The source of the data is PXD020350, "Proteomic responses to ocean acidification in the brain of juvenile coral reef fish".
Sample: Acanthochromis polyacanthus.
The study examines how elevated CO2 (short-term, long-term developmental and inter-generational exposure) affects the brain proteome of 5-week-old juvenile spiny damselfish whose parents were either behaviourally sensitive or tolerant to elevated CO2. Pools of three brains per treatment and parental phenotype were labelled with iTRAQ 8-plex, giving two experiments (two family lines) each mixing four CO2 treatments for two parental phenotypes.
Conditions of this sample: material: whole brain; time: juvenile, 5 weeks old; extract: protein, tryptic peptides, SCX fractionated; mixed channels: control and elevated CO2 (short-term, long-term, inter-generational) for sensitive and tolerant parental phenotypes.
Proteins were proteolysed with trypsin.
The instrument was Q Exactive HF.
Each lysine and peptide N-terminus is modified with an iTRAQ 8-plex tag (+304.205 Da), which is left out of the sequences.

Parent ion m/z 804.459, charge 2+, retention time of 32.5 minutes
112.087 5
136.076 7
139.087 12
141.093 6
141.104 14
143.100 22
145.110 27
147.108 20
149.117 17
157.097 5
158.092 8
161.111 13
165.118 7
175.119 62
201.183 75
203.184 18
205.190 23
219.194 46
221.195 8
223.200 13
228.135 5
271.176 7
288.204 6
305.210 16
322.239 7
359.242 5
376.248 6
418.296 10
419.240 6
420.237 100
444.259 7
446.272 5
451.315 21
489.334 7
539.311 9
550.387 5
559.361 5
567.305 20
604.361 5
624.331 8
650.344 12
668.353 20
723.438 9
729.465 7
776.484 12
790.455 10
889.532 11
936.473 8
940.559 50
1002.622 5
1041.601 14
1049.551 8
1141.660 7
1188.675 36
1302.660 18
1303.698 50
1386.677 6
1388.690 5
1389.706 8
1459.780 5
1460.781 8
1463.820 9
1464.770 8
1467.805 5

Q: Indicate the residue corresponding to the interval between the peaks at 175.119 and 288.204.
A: Taking the difference yields 113.085, in agreement with leucine or isoleucine (L/I), residue mass 113.084.

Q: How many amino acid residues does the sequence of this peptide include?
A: Number of residues: 12.

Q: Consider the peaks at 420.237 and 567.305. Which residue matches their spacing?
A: With a residue mass of 147.068, phenylalanine (F) matches the gap of 147.068.

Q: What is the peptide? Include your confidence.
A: DFTPNGLISAIR, very strong

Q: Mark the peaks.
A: y1 (175.119) | y2 (288.204) | y3 (359.242) | y4 (446.272) | y5 (559.361) | y7 (729.465) | y9 (940.559) | y10 (1041.601) | y11 (1188.675) | b1 (420.237) | b2 (567.305) | b3 (668.353) | b6 (936.473) | b7 (1049.551) | y1-NH3 (158.092) | y2-NH3 (271.176) | b3-H2O (650.344) | b10-NH3 (1303.698) | a2 (539.311) | immonium R-NH3 (112.087) | tag ion (305.210)

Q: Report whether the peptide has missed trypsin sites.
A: It has none.

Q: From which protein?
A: ATP synthase membrane subunit f (A0A3Q1EHY9), residues 29 to 40.